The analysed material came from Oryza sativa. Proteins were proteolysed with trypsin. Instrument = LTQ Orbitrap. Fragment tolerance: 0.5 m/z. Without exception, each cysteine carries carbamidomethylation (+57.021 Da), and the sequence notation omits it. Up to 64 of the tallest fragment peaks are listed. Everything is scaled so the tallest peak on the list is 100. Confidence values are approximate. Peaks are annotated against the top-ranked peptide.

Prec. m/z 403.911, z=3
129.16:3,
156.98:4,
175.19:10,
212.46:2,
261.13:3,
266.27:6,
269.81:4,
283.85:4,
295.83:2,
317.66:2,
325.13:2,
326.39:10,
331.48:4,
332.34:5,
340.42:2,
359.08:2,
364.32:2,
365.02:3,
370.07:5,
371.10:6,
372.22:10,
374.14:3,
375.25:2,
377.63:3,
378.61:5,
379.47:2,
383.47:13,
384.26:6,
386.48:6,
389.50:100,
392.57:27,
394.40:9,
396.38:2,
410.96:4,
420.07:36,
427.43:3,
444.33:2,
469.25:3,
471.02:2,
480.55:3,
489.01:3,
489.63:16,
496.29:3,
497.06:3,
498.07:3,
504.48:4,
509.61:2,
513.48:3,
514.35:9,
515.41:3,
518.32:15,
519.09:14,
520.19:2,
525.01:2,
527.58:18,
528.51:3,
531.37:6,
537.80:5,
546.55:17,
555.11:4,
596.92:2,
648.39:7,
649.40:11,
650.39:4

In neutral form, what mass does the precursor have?
1208.711 Da. Working: subtract the proton mass 1.00728 from the m/z, then multiply by 3.

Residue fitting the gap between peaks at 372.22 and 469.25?
Spacing 97.03 -> proline (P), residue mass 97.05.

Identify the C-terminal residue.
It is arginine (R).

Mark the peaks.
y1 = 175.19, y3 = 444.33, y4 = 531.37, y7++ = 420.07, b3 = 372.22, b4 = 469.25, b9++ = 518.32, y4-NH3 = 514.35, y4-NH3 iso1 = 515.41

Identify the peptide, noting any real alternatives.
TNRPPLSLRR - confident, 99%

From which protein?
Os05g0155100 protein (Os05g0155100, Q5WMY3), residues 57 to 66; the same sequence is also encoded elsewhere (other genes: 1).